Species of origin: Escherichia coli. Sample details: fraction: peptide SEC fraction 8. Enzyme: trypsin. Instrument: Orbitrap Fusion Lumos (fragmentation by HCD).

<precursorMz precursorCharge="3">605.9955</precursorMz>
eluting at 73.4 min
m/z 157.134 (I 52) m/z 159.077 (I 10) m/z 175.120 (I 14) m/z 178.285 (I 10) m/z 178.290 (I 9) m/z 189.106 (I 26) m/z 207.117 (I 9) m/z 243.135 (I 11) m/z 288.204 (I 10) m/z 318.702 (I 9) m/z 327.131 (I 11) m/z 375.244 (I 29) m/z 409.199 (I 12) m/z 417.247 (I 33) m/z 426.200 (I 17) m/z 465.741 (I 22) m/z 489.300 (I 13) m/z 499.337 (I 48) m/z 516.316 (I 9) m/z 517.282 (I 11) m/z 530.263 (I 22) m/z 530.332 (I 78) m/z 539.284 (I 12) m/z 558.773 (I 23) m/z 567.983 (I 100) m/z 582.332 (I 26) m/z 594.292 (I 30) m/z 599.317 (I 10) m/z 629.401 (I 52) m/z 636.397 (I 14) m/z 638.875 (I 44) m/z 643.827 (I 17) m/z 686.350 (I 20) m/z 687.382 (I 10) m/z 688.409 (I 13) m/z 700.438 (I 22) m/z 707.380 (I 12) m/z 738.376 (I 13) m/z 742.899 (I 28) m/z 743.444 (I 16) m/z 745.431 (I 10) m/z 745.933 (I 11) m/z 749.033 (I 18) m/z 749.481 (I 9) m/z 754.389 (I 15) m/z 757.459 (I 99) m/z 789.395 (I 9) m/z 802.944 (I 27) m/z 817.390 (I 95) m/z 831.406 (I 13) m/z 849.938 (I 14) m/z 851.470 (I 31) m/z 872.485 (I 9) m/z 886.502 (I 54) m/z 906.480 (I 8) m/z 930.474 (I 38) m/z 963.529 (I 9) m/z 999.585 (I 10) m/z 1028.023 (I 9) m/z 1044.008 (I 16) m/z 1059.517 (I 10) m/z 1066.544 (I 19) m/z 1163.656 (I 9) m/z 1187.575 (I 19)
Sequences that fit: no confident match